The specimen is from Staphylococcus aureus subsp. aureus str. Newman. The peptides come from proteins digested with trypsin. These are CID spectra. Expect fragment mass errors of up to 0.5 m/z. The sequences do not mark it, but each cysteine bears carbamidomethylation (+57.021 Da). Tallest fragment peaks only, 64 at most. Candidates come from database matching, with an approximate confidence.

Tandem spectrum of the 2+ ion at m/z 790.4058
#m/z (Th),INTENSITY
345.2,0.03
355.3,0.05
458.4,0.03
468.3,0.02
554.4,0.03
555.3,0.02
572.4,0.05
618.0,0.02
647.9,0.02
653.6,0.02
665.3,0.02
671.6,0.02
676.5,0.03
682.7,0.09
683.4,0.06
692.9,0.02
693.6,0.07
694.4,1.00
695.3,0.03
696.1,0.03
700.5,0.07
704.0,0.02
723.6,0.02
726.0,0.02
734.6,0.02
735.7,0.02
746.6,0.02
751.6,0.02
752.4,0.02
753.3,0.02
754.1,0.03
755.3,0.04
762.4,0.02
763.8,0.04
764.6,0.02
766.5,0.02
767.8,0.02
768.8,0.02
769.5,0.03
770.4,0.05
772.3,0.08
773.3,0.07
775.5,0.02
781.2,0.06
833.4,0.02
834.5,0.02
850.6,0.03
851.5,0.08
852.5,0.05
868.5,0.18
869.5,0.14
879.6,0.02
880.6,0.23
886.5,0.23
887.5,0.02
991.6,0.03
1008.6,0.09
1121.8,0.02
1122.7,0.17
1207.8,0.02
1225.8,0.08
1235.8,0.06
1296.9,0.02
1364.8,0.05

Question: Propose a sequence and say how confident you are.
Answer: SQELNQSVPEIAEK[Label:13C(6)15N(2)] (confidence 99%)

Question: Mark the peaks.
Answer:
355.3 → y3
468.3 → y4
694.4 → y6
880.6 → y8
1008.6 → y9
1122.7 → y10
1235.8 → y11
1364.8 → y12
682.7 → y12++
345.2 → b3
458.4 → b4
572.4 → b5
700.5 → b6
886.5 → b8
1225.8 → b11
1296.9 → b12
676.5 → y6-H2O
775.5 → y7-H2O
991.6 → y9-NH3
554.4 → b5-H2O
683.4 → b6-NH3
769.5 → b7-H2O
770.4 → b7-NH3
868.5 → b8-H2O
1207.8 → b11-H2O
695.3 → y6 isotope
887.5 → b8 isotope

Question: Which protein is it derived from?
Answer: Cysteine--tRNA ligase (cysS, A6QEI2), residues 78 to 91.

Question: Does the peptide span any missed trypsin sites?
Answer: Missed cleavages: none.